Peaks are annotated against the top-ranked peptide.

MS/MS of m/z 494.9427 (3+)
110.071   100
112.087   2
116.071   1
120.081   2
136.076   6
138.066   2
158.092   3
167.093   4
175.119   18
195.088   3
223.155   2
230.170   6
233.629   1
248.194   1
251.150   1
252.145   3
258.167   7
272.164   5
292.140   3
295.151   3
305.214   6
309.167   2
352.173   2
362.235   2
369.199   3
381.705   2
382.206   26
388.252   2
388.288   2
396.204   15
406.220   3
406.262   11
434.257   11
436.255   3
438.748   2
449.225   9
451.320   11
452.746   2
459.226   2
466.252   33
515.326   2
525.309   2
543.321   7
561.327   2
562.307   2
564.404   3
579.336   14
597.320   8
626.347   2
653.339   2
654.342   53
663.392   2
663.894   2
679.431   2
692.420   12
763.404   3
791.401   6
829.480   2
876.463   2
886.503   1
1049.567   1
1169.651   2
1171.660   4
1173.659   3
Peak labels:
110.071: imm H
112.087: imm R-NH3
136.076: imm Y
158.092: y1-NH3
167.093: internal GH-CO
175.119: y1
195.088: internal GH
223.155: internal HL-CO
233.629: y4 2+
251.150: internal HL
292.140: internal PGH
295.151: y2-NH3
305.214: cleaved tag
352.173: y3-NH3
369.199: y3
396.204: b4 2+
406.262: a1
434.257: b1
449.225: y4-NH3
452.746: b5 2+
466.252: y4
562.307: y5-NH3
579.336: y5
597.320: b2
626.347: a3
654.342: b3
692.420: y6
763.404: a4
791.401: b4
829.480: y7
886.503: y8
1049.567: y9
ID: [TMTpro]-EYGHLLPGHR
Reliability: 0.99
Also possible: -
PTMs: a TMTpro tag on the N-terminus; Calculated monoisotopic mass: 1481.8064 Da; Precursor error: -0.1 ppm; Cleavages seen: 8 of 9; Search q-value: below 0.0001; Measured neutral mass: 1481.806 Da; Residues whose order the peaks leave open: G8-H9

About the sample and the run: The sample was sourced from Homo sapiens. The peptides come from proteins digested with trypsin. How were the spectra acquired? On Orbitrap Exploris 480, using HCD.